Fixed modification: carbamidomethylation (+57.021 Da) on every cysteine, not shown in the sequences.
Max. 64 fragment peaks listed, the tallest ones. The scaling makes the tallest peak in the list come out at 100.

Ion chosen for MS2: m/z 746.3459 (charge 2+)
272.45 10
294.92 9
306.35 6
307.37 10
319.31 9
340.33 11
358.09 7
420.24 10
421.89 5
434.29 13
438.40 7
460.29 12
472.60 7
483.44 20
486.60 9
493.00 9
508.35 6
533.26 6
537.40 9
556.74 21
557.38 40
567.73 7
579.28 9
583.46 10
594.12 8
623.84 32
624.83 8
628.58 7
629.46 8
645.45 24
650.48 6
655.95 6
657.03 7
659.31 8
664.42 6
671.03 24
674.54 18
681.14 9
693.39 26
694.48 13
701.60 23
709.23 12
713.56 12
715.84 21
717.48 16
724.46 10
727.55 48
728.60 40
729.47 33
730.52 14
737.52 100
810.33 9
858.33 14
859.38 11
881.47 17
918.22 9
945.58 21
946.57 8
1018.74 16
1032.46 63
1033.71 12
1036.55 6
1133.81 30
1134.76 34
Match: SGTLTSSETAHNMR 99%
Formula: C58H98N20O24S | Calculated monoisotopic mass: 1490.6784 Da | Precursor mass error: -0.7 ppm | Matched intensity: 35% | Bond coverage: 10 of 13 | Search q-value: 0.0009 | Protein's organism: Serendipita vermifera | Residues whose order the peaks leave open: S1-G2, E8-T9, M13-R14
Fragment annotation:
306.35  y(2)
420.24  y(3)
557.38  y(4)
628.58  y(5)
858.33  y(7)
945.58  y(8)
1032.46  y(9)
1133.81  y(10)
623.84  y(11)++
674.54  y(12)++
460.29  b(5)
594.12  b(12)++
737.52  prec-H2O++
946.57  y(8) iso1

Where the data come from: Organism(s): Serendipita vermifera MAFF 305830. Conditions of this sample: method: 2D LC-MS/MS, LTQ Orbitrap. Proteins were subjected to digestion with trypsin. Fragment masses are of low resolution, good to about 0.5 m/z.